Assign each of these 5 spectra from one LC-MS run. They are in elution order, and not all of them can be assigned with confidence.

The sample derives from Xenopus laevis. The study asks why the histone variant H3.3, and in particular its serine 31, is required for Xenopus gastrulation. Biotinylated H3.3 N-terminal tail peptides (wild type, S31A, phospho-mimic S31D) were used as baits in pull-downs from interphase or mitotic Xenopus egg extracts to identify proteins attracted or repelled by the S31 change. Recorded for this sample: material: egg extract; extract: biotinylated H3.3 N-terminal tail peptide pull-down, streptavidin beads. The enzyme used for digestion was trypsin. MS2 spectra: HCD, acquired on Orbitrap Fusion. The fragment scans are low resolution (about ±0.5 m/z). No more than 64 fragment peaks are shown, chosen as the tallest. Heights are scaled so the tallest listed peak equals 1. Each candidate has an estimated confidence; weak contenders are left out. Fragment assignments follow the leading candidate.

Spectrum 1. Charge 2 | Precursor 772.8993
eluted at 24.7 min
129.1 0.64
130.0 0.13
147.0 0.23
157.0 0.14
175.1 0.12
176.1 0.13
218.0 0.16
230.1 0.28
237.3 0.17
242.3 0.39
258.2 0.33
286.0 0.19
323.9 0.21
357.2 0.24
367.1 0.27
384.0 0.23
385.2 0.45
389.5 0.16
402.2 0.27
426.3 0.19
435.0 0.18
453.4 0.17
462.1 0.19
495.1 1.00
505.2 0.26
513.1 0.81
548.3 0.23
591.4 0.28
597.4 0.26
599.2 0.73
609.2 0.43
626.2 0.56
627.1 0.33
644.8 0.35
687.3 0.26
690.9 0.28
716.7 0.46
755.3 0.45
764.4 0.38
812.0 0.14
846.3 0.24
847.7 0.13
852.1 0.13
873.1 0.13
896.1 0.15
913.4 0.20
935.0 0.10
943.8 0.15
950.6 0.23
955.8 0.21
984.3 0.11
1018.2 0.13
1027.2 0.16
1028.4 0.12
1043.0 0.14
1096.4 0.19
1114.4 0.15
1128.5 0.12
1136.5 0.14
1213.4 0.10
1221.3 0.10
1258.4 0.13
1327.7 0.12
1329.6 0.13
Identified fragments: 147.0 is y(1)+ +K | 218.0 is y(2)+ +A | 644.8 is y(12)++ | 258.2 is b(2)+ +RT | 599.2 is b(5)+ +PED | 1114.4 is b(10)+ | 1213.4 is b(11)+ +V | 1327.7 is b(12)+ +N | 1096.4 is b(10)-H2O+ | 129.1 is a(1)+ | 230.1 is a(2)+
Proposed sequence: RTPEDIDTVSVNAK (medium)

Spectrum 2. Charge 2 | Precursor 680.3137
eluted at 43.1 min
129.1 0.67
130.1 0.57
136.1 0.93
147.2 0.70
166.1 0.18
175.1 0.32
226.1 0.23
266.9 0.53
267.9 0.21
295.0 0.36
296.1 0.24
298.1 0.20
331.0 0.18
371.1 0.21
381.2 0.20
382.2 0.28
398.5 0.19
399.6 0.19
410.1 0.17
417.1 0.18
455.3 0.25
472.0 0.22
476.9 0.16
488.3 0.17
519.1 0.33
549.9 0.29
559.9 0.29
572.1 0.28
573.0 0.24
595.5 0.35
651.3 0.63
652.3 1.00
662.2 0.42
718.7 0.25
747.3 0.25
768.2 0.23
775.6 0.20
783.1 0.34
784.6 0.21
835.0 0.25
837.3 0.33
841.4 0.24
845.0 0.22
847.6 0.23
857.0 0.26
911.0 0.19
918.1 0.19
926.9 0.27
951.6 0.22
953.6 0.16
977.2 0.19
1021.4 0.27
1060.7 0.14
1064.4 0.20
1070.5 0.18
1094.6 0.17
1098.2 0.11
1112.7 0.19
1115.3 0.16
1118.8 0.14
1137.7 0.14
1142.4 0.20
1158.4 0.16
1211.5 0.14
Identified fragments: -
Proposed sequence: no peptide assigned

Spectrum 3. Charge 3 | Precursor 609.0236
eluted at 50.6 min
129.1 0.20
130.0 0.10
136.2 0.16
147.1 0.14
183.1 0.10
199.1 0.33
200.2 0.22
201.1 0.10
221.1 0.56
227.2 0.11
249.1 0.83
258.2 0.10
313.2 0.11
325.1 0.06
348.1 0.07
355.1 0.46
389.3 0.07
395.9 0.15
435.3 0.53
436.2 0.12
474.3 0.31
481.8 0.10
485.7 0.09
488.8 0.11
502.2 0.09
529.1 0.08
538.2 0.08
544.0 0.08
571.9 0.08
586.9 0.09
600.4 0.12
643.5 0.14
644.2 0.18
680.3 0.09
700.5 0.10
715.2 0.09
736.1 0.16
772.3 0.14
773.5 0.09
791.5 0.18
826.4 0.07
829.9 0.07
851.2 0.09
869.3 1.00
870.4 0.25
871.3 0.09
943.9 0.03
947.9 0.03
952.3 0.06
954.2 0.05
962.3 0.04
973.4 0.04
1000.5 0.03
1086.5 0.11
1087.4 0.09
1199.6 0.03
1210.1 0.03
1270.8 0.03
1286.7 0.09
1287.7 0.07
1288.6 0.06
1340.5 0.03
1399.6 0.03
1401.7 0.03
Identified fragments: -
Proposed sequence: no reliable match

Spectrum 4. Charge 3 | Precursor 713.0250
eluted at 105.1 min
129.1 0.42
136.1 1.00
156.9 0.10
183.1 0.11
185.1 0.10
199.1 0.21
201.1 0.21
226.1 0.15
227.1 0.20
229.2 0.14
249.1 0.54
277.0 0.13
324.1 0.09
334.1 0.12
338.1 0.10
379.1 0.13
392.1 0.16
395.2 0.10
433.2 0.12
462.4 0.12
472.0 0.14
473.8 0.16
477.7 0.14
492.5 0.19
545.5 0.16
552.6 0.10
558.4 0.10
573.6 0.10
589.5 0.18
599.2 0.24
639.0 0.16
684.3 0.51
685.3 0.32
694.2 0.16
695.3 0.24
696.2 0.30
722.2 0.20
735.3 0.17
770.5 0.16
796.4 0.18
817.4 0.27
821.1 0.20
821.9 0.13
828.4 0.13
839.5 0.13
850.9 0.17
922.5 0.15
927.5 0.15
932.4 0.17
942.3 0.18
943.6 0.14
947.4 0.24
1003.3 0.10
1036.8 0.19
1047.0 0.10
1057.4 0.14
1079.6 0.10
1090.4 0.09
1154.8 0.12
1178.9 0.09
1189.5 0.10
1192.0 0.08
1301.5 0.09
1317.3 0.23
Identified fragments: -
Proposed sequence: no reliable match

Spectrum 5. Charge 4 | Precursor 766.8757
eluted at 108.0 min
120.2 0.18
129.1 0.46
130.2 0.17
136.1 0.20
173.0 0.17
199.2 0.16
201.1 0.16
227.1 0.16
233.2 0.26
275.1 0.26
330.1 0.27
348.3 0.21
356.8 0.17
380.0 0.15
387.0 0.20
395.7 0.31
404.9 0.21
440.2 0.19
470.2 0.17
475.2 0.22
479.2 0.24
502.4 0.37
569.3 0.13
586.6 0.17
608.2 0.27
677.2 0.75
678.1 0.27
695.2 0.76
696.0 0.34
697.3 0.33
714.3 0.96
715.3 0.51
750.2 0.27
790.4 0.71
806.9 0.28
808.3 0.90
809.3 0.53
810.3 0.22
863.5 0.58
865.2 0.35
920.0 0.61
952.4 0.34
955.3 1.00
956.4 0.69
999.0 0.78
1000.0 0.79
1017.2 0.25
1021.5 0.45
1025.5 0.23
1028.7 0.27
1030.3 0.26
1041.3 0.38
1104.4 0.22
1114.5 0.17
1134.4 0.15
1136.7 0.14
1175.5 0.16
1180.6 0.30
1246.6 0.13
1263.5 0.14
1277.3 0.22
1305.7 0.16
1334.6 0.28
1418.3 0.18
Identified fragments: 275.1 is y(2)+ +QK | 502.4 is y(4)+ +NL | 863.5 is y(14)++ | 920.0 is y(15)++ +I | 999.0 is y(17)++ +SA | 380.0 is b(3)+ +HNQ | 479.2 is b(4)+ +V | 608.2 is b(5)+ +E | 695.2 is b(6)+ +S | 348.3 is b(6)++ | 808.3 is b(7)+ +I | 404.9 is b(7)++ | 129.1 is y(1)-H2O+ | 1104.4 is y(9)-H2O+ | 677.2 is b(6)-H2O+ | 790.4 is b(7)-H2O+ | 955.3 is b(8)+ or y(16)++ | 120.2 is Imm-F | 136.1 is Imm-Y | 678.1 is b(6)-H2O+ isotope | 696.0 is b(6)+ isotope | 809.3 is b(7)+ isotope
Proposed sequence: HNQVESIFLSAIDMYGHQFCIENLQK (fairly high)